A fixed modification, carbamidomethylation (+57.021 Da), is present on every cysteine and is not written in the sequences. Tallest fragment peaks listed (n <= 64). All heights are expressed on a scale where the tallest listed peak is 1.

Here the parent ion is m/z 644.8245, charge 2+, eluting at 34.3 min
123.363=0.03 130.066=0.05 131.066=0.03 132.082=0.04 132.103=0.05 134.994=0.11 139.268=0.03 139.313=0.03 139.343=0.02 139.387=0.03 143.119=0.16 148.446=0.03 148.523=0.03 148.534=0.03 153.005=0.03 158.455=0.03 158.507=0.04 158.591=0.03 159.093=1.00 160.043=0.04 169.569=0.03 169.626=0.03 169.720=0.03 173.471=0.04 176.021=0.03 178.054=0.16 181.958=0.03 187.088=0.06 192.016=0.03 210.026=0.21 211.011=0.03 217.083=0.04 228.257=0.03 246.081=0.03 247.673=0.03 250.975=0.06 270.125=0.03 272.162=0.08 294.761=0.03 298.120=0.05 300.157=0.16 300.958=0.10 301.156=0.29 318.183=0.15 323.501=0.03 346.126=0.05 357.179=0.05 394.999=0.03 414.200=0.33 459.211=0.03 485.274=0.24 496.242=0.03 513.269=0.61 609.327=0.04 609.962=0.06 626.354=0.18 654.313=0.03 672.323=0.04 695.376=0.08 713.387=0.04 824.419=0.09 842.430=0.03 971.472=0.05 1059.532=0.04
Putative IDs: {"GIEGGVLSEEWI": "99%"}
Elemental formula: C58H89N13O20
Theoretical neutral mass: 1287.6347 Da
Precursor mass error: -0.2 ppm
Intensity explained: 61%
From protein: 4Fe-4S ferredoxin (KsCSTR_40350, Q1Q7P0)
Protein positions: 142-153
Taxon: Kuenenia stuttgartiensis
Neutral mass: 1287.634 Da
Termini: one end was not made by the enzyme
Order not fixed by the main ion series: G1-E3
Annotated peaks: y1 132.103, a2 143.119, immonium W 159.093, internal SE 217.083, a3 272.162, b3 300.157, y2 318.183, internal SEE 346.126, b4 357.179, b5 414.200, internal LSEE 459.211, a6 485.274, b6 513.269, b7 626.354, b8-H2O 695.376, b8 713.387, b9-H2O 824.419, b9 842.430, b10 971.472

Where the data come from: The sample comes from Candidatus Kuenenia stuttgartensis. Cell extract of the anammox bacterium Kuenenia stuttgartiensis strain CSTR1 was separated by size exclusion chromatography into 0.5 mL fractions. Each fraction and the crude extract were analysed by shotgun proteomics to map protein elution profiles. Recorded for this sample: run type: fraction series; strain: CSTR1; material: cell extract; extract: size exclusion fraction F18 (0.5 mL); fraction: F18. Proteins were proteolysed with trypsin. Data were collected with HCD fragmentation on Orbitrap Fusion.